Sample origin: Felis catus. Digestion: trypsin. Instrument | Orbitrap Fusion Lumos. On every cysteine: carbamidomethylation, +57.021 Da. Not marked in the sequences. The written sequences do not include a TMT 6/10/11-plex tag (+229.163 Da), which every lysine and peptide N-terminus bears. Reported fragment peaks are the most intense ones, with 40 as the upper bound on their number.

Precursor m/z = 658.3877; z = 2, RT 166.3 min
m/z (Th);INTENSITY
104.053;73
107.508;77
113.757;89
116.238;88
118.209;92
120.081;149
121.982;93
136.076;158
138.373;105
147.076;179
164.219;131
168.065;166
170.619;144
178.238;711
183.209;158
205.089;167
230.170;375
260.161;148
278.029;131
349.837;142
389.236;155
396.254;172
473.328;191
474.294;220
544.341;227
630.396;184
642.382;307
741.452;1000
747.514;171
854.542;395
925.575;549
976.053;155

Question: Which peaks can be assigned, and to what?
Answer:
y1 147.076
y2 260.161
b2 474.294
b4 642.382
b5 741.452
b6 854.542
b7 925.575
M immonium 104.053
intact tag 230.170

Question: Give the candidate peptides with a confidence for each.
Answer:
1. LMPAVLAMIQ | 0.99